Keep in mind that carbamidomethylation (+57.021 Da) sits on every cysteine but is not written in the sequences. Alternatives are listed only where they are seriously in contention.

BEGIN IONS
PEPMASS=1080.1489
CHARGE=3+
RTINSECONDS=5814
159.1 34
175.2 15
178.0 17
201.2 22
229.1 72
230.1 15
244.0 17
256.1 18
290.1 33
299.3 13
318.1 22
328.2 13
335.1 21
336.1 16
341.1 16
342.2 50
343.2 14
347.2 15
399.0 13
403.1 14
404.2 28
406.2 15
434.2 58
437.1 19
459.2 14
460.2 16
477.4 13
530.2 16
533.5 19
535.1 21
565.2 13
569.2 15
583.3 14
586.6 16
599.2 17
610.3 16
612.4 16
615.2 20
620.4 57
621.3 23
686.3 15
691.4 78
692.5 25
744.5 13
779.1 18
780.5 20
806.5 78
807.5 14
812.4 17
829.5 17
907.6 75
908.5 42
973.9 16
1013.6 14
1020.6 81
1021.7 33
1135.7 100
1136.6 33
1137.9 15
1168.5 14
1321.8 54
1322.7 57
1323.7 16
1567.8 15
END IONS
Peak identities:
- 175.2: y1
- 335.1: y2
- 434.2: y3
- 533.5: y4
- 620.4: y5
- 691.4: y6
- 806.5: y7
- 907.6: y8
- 1020.6: y9
- 1135.7: y10
- 1321.8: y11
- 229.1: b2
- 342.2: b3
- 812.4: b7
- 318.1: y2-NH3
- 201.2: a2
- 159.1: imm(W)
- 621.3: y5 M+1
- 692.5: y6 M+1
- 807.5: y7 M+1
- 908.5: y8 M+1
- 1021.7: y9 M+1
- 1136.6: y10 M+1
First choice: VEIYYSGQWGTVCENMWDLTDASVVCR (0.99)
PTMs: only the fixed ones
Elemental formula: C141H208N36O46S3
Theoretical neutral mass: 3237.4206 Da
Precursor error: +1.3 ppm
Bonds covered: 14 of 26
Measured neutral mass: 3237.425 Da

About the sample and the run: The enzyme used for digestion was trypsin. These are HCD spectra. Low-resolution MS/MS; allow 0.5 m/z on fragment masses.